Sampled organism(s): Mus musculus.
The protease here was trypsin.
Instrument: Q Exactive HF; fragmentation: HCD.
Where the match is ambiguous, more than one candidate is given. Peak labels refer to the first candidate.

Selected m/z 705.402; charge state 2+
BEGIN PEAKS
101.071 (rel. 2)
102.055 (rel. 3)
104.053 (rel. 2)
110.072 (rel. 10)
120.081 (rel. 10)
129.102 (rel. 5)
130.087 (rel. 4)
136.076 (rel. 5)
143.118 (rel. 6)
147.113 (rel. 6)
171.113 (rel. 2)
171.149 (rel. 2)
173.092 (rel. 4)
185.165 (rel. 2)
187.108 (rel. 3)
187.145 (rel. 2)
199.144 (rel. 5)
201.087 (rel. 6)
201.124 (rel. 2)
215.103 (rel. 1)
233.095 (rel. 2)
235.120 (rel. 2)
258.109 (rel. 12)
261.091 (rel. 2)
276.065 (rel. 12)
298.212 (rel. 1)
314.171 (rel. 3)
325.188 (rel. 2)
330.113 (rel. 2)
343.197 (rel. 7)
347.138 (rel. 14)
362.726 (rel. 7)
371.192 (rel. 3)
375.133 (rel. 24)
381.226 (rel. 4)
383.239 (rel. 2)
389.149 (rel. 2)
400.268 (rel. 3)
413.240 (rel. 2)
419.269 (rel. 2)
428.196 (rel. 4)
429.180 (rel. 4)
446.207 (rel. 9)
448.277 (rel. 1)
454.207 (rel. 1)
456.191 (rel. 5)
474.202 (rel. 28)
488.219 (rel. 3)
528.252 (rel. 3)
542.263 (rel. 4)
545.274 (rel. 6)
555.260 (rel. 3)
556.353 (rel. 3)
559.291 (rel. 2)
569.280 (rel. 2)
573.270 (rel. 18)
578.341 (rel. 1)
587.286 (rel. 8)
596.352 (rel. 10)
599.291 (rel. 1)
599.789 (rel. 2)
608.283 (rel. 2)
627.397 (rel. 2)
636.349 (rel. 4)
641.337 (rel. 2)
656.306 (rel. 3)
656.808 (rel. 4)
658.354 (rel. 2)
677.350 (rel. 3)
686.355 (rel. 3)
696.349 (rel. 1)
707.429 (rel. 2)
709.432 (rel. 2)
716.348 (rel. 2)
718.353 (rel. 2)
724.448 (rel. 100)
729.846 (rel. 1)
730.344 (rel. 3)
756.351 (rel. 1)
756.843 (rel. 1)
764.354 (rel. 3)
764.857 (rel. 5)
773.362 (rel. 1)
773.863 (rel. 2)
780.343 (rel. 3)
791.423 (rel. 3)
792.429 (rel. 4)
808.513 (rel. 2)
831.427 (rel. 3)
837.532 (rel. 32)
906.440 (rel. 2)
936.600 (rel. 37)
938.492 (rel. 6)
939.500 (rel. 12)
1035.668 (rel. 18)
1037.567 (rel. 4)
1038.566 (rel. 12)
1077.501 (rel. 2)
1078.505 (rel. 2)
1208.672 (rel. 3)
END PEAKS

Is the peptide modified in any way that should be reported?
No, there is none to report.

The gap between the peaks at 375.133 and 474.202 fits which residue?
The residue matching the gap of 99.069 is valine (V), residue mass 99.068.

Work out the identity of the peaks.
129.102  y1-H2O
130.087  y1-NH3
147.113  y1
171.149  int(VV-CO)
187.108  int(DV-CO)
199.144  int(VV)
215.103  int(DV)
276.065  b3
298.212  int(VVV)
314.171  int(DVV)
325.188  int(PAGV)
347.138  a4
362.726  y7^2+
375.133  b4
383.239  y3-NH3
400.268  y3
413.240  int(DVVV)
419.269  y8^2+
446.207  a5
456.191  b5-H2O
474.202  b5
545.274  a6
555.260  b6-H2O
556.353  y5
573.270  b6
578.341  int(PAGVPR)
627.397  y6
686.355  b7
724.448  y7
837.532  y8
936.600  y9
1035.668  y10

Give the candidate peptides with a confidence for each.
GCDVVVIPAGVPRK - 99%

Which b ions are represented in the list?
b3, b4, b5, b6 and b7.